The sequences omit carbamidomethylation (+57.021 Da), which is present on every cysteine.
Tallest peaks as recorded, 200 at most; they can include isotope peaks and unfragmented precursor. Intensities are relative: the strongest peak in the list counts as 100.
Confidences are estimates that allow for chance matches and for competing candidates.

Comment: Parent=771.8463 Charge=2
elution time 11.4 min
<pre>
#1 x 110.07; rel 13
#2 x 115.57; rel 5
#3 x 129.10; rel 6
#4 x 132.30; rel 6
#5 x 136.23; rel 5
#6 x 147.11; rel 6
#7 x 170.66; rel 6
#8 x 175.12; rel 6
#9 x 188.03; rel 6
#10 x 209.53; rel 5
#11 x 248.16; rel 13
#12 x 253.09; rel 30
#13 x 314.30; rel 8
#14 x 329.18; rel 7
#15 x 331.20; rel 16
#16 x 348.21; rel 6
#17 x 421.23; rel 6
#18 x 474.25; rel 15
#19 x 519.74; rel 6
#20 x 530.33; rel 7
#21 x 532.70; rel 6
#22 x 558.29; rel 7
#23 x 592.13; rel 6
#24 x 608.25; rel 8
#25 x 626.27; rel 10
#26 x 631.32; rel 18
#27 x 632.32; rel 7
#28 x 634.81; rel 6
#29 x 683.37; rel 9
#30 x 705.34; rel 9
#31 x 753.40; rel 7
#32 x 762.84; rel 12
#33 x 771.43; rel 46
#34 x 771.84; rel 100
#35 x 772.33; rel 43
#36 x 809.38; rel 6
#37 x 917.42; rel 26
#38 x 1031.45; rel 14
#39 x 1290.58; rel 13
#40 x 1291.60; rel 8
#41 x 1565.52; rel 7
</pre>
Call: HDMKNPDGSSPETK
Probability: 0.99
Next best: none close
PTMs: none | Stretches of unproven order: H1-D2, M3-K4, P6-D7, G8-S10, P11-E12
Assignments:
110.07,immonium H
129.10,y1-H2O
147.11,y1
248.16,y2
253.09,b2
474.25,y4
608.25,b5-H2O
626.27,b5
705.34,y7
762.84,parent-H2O++
771.84,parent++
917.42,y9
1031.45,y10
1290.58,y12

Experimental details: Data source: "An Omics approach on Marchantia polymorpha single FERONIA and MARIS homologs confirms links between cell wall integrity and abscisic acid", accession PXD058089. Origin (species): Marchantia polymorpha. The sample: run type: fraction series; material: thallus with rhizoids; pooled conditions: Tak-1, Tak-2, Mpfer-1, Mpmri-1; extract: strong cation exchange fractionation; fraction: SCX fraction 8. Proteins were digested with trypsin. Spectra from Q Exactive Plus, fragmentation method HCD.